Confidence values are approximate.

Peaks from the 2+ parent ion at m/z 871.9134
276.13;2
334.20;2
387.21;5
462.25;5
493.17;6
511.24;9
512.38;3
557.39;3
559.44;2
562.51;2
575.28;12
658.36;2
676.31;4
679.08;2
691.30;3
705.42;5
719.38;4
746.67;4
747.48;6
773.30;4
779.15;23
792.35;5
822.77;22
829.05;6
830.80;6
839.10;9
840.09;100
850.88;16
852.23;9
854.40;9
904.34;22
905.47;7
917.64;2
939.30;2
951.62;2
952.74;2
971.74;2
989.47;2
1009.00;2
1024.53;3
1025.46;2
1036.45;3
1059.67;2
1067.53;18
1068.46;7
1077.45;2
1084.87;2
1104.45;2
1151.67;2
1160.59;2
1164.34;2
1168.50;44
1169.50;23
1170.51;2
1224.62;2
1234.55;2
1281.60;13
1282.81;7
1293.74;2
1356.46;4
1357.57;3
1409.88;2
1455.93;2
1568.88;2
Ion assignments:
- 387.21: y_3+ +VLR
- 719.38: y_6+ +C[+57.0215]GD
- 904.34: y_8+ +GQ
- 1067.53: y_9+ +Y
- 1168.50: y_10+ +T
- 1281.60: y_11+ +I
- 705.42: y_12++ +K
- 779.15: y_13++ +M[+15.9949]
- 334.20: b_3+ +GEM[+15.9949]
- 462.25: b_4+ +K
- 575.28: b_5+ +I
- 676.31: b_6+ +T
- 1024.53: b_9+ +YGQ
- 1356.46: b_12+ +C[+57.0215]GD
- 557.39: b_5-H2O+
- 658.36: b_6-H2O+
- 905.47: y_8+ iso1
- 1025.46: b_9+ iso1
- 1068.46: y_9+ iso1
- 1169.50: y_10+ iso1
- 1357.57: b_12+ iso1
Peptide candidates: {"GEM[+15.9949]KITYGQC[+57.0215]GDVLR": "very high"}
Modifications: oxidation on M3 and carbamidomethylation on C10
Formula: C72H119N21O25S2
Precursor error: -0.3 ppm
Share of listed intensity explained: 44%
Bonds covered: 8 of 14
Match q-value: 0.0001

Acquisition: The runs appear to be MaxQuant result tables from an Orbitrap Elite acquisition labelled 'Sol', possibly a soluble fraction, numbered 2 to 6. The digesting enzyme was trypsin. MS2 resolution: low (0.5 m/z tolerance).